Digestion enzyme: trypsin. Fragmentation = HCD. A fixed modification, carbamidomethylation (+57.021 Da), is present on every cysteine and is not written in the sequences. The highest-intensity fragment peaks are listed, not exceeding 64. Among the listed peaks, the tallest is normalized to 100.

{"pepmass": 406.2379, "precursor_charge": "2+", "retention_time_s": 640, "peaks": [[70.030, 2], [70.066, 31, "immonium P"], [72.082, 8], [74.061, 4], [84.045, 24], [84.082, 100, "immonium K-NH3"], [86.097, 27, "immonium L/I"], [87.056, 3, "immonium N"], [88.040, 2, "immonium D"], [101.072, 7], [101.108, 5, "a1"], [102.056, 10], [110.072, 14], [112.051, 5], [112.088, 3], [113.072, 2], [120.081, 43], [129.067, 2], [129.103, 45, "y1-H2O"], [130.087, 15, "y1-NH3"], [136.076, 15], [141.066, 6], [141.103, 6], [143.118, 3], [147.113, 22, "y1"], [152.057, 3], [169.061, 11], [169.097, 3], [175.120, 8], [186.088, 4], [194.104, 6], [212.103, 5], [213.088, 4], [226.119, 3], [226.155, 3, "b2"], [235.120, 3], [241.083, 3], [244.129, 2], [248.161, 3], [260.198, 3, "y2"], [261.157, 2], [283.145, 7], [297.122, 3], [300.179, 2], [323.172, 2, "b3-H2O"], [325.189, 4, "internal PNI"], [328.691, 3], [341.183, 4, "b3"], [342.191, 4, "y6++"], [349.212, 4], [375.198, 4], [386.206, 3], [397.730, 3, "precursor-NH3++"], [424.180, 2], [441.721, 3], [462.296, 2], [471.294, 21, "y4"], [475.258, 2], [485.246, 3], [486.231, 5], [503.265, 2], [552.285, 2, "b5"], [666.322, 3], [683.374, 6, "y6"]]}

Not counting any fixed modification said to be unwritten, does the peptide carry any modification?
Modifications to report: none.

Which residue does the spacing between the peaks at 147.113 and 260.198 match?
The observed gap, 113.085, agrees with the residue mass of leucine or isoleucine (L/I), 113.084.

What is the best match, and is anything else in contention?
  KPDPNIK	high